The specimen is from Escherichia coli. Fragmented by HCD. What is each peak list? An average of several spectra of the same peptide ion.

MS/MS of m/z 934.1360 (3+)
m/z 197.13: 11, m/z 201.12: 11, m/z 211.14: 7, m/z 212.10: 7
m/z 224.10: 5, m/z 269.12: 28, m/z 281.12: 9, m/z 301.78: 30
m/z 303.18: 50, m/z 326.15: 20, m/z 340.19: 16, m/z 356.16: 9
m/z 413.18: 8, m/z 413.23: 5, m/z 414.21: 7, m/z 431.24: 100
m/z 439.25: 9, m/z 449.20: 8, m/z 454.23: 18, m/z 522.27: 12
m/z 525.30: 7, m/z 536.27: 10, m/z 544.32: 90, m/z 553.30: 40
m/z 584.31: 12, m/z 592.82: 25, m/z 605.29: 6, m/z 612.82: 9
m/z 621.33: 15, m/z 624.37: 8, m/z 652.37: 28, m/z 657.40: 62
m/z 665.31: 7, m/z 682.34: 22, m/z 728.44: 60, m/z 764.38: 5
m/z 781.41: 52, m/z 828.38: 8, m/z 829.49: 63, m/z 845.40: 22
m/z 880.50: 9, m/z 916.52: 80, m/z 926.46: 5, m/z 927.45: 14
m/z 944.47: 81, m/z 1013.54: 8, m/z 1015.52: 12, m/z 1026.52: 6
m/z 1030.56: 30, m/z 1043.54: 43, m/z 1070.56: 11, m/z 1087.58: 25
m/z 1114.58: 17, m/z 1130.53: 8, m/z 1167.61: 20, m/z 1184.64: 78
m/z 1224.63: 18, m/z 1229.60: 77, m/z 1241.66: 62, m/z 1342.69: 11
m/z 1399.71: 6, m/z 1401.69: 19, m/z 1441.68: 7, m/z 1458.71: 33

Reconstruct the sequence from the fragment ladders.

Precursor m/z = 934.1360, charge = 3+, neutral mass = 2799.386 Da.

With water plus a proton (19.018) as the starting point, the y ladder from the C-terminus reads:
y2 303.18: +284.16 = a mass that would fit Q + R
y3 431.24: +128.06 = Q
y4 544.32: +113.08 = L/I
y5 657.40: +113.08 = L/I
y6 728.44: +71.04 = A
y7 829.49: +101.05 = T
y8 916.52: +87.03 = S
y9 1030.56: +114.04 = N
y10 1087.58: +57.02 = G
y11 1184.64: +97.06 = P
y12 1241.66: +57.02 = G
y 1401.69: +160.03 = a mass that would fit C + G
y 1458.71: +57.02 = G
The last y ion falls 1341.68 short of MH+, which corresponds to residues not identified by this step

b series, reading in from the N-terminus, initial value a proton (1.007):
b2 197.13: +196.12 = a mass that would fit P + V
b4 439.25: +242.12 = a mass that would fit E + L/I, or K + N, or N + Q
b5 553.30: +114.05 = N
b6 652.37: +99.07 = V
b7 781.41: +129.04 = E
b8 944.47: +163.06 = Y
b9 1043.54: +99.07 = V
b10 1114.58: +71.04 = A
b11 1229.60: +115.02 = D
b12 1342.69: +113.09 = L/I
b13 1399.71: +57.02 = G

Sequence with mass gaps: [gap 196.12][gap 242.12]NVEYVADLG[gap 160.03]GPGNSTALLQ[gap 284.16]. Mass does not tell L from I, so L stands for either.

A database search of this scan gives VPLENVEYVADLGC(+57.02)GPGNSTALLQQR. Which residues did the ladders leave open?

VP accounts for the 196.12 gap (calc. 196.121).
LE accounts for the 242.12 gap (calc. 242.127).
C(+57.02) accounts for the 160.03 gap (calc. 160.031).
QR accounts for the 284.16 gap (calc. 284.160).
Calculated mass 2799.386 Da; observed 2799.386 Da.

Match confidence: 0.99
Fragment annotation: 197.13 is b2; 211.14 is int. PL; 212.10 is int. GPG; 269.12 is int. PGN; 303.18 is y2; 326.15 is int. GPGN; 340.19 is int. PLE; 356.16 is int. PGNS; 413.23 is y3-H2O; 414.21 is y3-NH3; 431.24 is y3; 439.25 is b4; 449.20 is int. YVAD; 454.23 is int. PLEN; 525.30 is a5; 536.27 is b5-NH3; 544.32 is y4; 553.30 is b5; 584.31 is y11-NH3^2; 592.82 is y11^2; 612.82 is y12-NH3^2; 621.33 is y12^2; 624.37 is a6; 652.37 is b6; 657.40 is y5; 682.34 is int. PLENVE; 728.44 is y6; 764.38 is b7-NH3; 781.41 is b7; 829.49 is y7; 916.52 is y8; 926.46 is b8-H2O; 927.45 is b8-NH3; 944.47 is b8; 1013.54 is y9-NH3; 1026.52 is b9-NH3; 1030.56 is y9; 1043.54 is b9; 1070.56 is y10-NH3; 1087.58 is y10; 1114.58 is b10; 1167.61 is y11-NH3; 1184.64 is y11; 1224.63 is y12-NH3; 1229.60 is b11; 1241.66 is y12; 1342.69 is b12; 1399.71 is b13; 1401.69 is y13; 1441.68 is y14-NH3; 1458.71 is y14